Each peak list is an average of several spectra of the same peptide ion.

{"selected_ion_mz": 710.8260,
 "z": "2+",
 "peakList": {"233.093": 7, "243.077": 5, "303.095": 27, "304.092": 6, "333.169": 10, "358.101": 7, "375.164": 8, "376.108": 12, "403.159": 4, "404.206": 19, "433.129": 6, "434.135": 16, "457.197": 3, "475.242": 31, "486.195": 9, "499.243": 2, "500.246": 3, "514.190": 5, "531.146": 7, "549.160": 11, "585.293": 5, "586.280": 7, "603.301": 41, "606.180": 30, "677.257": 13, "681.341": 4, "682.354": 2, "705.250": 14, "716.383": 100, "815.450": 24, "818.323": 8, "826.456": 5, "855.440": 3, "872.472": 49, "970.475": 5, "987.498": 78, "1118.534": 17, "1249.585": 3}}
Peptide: (ac)-MEMDGVLQAADAK
Confidence in the match: 99%
Lower-ranked matches: n/a
Mods: acetylation on the N-terminus | Formula: C58H97N15O22S2 | Intensity explained: 91% | Residues the ladder does not order: M1-E2, D11-K13
Identified fragments: 303.095: b2; 304.092: internal MDG; 333.169: y3; 358.101: internal EMD-H2O; 376.108: internal EMD; 403.159: internal MDGV; 404.206: y4; 433.129: internal EMDG; 434.135: b3; 475.242: y5; 531.146: b4-H2O; 549.160: b4; 585.293: y6-H2O; 586.280: y6-NH3; 603.301: y6; 606.180: b5; 677.257: a6; 705.250: b6; 716.383: y7; 815.450: y8; 818.323: b7; 855.440: y9-NH3; 872.472: y9; 970.475: y10-NH3; 987.498: y10; 1118.534: y11

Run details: This sample is of Zea mays origin. The experiment used CID for fragmentation.